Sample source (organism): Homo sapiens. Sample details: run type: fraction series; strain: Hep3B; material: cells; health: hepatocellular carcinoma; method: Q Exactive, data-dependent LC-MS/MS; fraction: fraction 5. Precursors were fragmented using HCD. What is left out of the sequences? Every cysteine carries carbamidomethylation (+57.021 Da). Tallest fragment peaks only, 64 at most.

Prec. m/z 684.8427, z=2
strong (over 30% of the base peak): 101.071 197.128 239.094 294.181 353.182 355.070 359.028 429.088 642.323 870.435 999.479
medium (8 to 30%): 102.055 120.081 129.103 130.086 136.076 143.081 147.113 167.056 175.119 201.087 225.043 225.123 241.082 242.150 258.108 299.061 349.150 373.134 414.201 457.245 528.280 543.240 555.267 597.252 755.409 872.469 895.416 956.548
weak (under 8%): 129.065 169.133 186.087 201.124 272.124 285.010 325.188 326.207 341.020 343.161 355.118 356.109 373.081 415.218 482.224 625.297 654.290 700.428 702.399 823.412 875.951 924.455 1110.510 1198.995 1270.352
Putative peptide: QLQEDINAYFK - 99%
PTMs: none
Cleavages seen: 9 of 10
Taxon: Homo sapiens
Neutral mass: 1367.671 Da
Matched peaks:
| m/z | ion |
|---|---|
| 147.113 | y1 |
| 294.181 | y2 |
| 457.245 | y3 |
| 528.280 | y4 |
| 642.323 | y5 |
| 755.409 | y6 |
| 870.435 | y7 |
| 999.479 | y8 |
| 242.150 | b2 |
| 129.103 | y1-H2O |
| 130.086 | y1-NH3 |
| 625.297 | y5-NH3 |
| 1110.510 | y9-NH3 |
| 555.267 | y9-H2O 2+ |
| 225.123 | b2-NH3 |
| 353.182 | b3-NH3 |
| 482.224 | b4-NH3 |
| 597.252 | b5-NH3 |
| 895.416 | b8-NH3 |
| 101.071 | a1 |
| 186.087 | internal NA |
| 258.108 | internal QE |
| 343.161 | internal DIN |
| 349.150 | internal NAY |
| 373.134 | internal QED |
| 414.201 | internal DINA |
| 102.055 | imm. E |
| 120.081 | imm. F |
| 136.076 | imm. Y |